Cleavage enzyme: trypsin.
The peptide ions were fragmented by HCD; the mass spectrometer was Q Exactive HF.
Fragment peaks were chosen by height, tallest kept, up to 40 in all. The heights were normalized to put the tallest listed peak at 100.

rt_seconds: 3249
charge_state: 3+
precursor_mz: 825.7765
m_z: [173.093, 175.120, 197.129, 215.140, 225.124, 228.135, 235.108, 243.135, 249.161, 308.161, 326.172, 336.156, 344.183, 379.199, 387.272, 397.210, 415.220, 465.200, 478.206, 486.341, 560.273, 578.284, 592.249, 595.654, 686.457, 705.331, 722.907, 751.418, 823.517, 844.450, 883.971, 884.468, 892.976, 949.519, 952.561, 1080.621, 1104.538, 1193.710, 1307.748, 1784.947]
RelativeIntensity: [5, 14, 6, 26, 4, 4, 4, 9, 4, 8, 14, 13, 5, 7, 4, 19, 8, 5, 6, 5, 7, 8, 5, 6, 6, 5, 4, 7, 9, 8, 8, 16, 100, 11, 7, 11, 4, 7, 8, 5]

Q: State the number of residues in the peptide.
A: Number of residues: 22.

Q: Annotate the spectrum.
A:
173.09 → int. TA
175.12 → y1
215.14 → a2
225.12 → b2-H2O
228.14 → int. NL
235.11 → int. AY
243.14 → b2
326.17 → b3-H2O
336.16 → int. TAY
344.18 → b3
387.27 → y3
397.21 → b4-H2O
415.22 → b4
478.21 → int. PGEGH
486.34 → y4
560.27 → b5-H2O
578.28 → b5
592.25 → int. PGEGHN
686.46 → y6
722.91 → y12²⁺
751.42 → y13²⁺
823.52 → y7
844.45 → y15²⁺
883.97 → y16-H2O²⁺
884.47 → y16-NH3²⁺
892.98 → y16²⁺
949.52 → y17²⁺
952.56 → y8
1080.62 → y9
1193.71 → y10
1307.75 → y11
1784.95 → y16

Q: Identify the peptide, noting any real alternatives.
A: EITAYIPGEGHNLQEHSIVLVR (confident)

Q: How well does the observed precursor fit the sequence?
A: Calc. m/z 825.7712, error +6.4 ppm.

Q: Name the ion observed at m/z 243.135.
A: mz=243.135; ion=b2; description=the first 2 residues (EI), charge 1+